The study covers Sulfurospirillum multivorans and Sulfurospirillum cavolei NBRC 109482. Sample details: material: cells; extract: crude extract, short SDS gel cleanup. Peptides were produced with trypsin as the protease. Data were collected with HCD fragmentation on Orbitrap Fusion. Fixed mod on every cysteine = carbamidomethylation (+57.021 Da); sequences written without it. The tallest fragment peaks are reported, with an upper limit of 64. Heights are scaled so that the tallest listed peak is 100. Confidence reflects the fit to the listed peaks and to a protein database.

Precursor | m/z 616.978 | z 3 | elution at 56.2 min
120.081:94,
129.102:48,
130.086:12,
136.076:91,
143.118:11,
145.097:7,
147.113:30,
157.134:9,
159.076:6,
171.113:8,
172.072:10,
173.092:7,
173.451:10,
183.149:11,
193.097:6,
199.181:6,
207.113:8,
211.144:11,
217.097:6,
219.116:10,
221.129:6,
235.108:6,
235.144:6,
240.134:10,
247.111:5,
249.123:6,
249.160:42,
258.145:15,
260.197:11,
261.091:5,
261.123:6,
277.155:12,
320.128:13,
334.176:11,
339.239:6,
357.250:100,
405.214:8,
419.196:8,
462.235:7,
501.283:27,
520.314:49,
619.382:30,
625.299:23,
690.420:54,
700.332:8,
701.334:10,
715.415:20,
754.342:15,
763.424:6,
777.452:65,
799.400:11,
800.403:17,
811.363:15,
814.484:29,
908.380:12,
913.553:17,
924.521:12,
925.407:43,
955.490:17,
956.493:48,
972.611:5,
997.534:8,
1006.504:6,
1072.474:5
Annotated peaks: 357.250 [y(3)], 120.081 [Imm-F], 136.076 [Imm-Y], 777.452 [y(7)], 690.420 [y(6)], 520.314 [y(4)], 129.102 [y(1)-H2O], 925.407 [b(8)], 619.382 [y(5)], 147.113 [y(1)], 625.299 [b(5)], 811.363 [b(7)], 754.342 [b(6)], 258.145 [b(2)], 924.521 [y(8)], 908.380 [b(8)-NH3], 130.086 [y(1)-NH3], 143.118 [int(AV-CO)], 260.197 [y(2)], 211.144 [int(PL)], 183.149 [int(PL-CO)], 240.134 [b(2)-H2O], 172.072 [int(GN)], 405.214 [b(3)], 207.113 [int(FS-CO)], 171.113 [int(AV)], 462.235 [b(4)], 159.076 [int(SA)], 261.123 [int(YP)], 235.108 [int(FS)], 217.097 [int(FS-H2O)], 339.239 [y(3)-H2O], 1072.474 [b(9)]
Match: KEFGYEGNFSAVYPLK
Conf.: near certain, 99%
Molecular formula: C88H125N19O25 | Monoisotopic mass: 1847.9094 Da | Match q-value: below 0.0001 | Protein match: Arginine decarboxylase (speA, A0AA86AM01) | Organism: Sulfurospirillum multivorans | Stretches of unproven order: K1-E2
Looks chimeric with: YLGVVFQDYK [z=2] - 277.155 [b(2)], 334.176 [b(3)], 700.332 [y(5)], 799.400 [y(6)], 955.490 [y(8)]